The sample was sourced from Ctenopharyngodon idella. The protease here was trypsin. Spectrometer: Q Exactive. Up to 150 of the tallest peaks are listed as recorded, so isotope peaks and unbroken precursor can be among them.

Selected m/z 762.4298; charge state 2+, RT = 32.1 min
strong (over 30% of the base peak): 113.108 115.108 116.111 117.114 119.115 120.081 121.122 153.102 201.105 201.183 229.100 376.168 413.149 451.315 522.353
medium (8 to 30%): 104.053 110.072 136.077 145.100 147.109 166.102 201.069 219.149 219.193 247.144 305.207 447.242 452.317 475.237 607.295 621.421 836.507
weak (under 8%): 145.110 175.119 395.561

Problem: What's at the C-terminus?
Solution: It is lysine (K).

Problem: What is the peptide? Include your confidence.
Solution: PMFVVNTNVAK[iTRAQ8plex] (secure)

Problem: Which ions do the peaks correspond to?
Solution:
mz,ion
104.053,imm(M)
113.108,reporter
115.108,reporter
116.111,reporter
117.114,reporter
119.115,reporter
121.122,reporter
201.105,a2
219.149,internal FV-28
229.100,b2
247.144,internal FV
376.168,b3
447.242,a4
451.315,y1
452.317,y1 iso1
475.237,b4
522.353,y2
621.421,y3
836.507,y5

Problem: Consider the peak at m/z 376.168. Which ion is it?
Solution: That peak, m/z 376.168, is b3: the first 3 residues (PMF), charge 1+.